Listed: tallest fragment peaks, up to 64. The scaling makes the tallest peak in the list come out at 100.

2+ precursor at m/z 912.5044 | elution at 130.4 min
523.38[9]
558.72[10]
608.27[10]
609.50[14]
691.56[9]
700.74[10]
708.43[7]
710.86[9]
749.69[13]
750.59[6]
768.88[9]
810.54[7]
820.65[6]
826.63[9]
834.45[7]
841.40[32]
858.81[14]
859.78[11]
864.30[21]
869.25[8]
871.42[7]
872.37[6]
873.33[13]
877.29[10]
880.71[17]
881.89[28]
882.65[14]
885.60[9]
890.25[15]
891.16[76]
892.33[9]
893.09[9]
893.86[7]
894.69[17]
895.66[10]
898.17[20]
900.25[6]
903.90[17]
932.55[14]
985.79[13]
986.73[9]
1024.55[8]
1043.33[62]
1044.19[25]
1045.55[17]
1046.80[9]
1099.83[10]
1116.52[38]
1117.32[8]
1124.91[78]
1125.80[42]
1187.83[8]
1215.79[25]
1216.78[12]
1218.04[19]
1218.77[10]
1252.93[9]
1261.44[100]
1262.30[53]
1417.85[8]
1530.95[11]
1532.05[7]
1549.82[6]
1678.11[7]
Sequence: [Carbamyl]-IAFTGRNELAVTTLFK (confidence 0.50)
Precursor neutral mass: 1822.994 Da
Peak identities:
- b9++, 523.38
- y5, 609.50
- y6-NH3, 691.56
- y6, 708.43
- y15++, 834.45
- p-H2O++, 903.90
- b8, 932.55
- b9, 1045.55
- b10, 1116.52
- b11, 1215.79
- b11 iso1, 1216.78
- b13, 1417.85
- b14, 1530.95
- b14 iso1, 1532.05
- b15, 1678.11

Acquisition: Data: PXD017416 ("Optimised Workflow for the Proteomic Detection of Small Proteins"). The sample was sourced from Bacillus subtilis subsp. subtilis str. 168. Experimental condition: strain: 168 trp+; material: cells; extract: Lys-C digest; method: LTQ Orbitrap Elite, CID. Which fragmentation method? CID. The fragment scans are low resolution (about ±0.5 m/z).